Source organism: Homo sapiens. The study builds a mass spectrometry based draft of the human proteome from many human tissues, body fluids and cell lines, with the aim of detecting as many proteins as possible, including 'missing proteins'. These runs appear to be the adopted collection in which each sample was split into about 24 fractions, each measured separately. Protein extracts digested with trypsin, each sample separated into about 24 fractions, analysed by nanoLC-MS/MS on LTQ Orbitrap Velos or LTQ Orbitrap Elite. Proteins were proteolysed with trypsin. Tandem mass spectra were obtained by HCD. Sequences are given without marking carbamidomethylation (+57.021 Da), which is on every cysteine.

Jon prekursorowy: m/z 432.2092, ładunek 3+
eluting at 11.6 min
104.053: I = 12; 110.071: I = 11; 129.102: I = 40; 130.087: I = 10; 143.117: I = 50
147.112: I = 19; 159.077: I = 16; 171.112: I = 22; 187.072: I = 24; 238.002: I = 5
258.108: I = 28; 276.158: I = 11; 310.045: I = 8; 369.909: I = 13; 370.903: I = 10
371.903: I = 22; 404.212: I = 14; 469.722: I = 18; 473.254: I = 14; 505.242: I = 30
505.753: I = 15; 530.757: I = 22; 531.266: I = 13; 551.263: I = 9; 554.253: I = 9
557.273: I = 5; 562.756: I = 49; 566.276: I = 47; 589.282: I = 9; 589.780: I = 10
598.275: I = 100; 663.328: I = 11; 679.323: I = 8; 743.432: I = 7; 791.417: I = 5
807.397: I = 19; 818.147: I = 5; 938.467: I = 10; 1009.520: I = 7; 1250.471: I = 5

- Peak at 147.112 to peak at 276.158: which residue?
  The difference is 129.046, which corresponds to glutamate (E), residue mass 129.043.

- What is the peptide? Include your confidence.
  VADAMKQM[Oxidation]QEK
ID confidence: high
Not ruled out: VADAM[Oxidation]KQMQEK (very low)

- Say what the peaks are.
  immonium M	104.053
y1-H2O	129.102
y1-NH3	130.087
a2	143.117
y1	147.112
internal AD-CO	159.077
b2	171.112
internal AD	187.072
internal QE	258.108
y2	276.158
y3	404.212
y7 2+	469.722
y8 2+	505.242
y9-CH4SO 2+	530.757
y9 2+	562.756
y10-CH4SO 2+	566.276
y10 2+	598.275
y6	807.397

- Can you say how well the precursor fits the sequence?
  The m/z calculates to 432.2092, so the error is 0.0 ppm.

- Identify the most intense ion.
  The peak at m/z 598.275 is the ion y10 2+, which here means the last 10 residues (ADAMKQMQEK), charge 2+.

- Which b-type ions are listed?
  b2.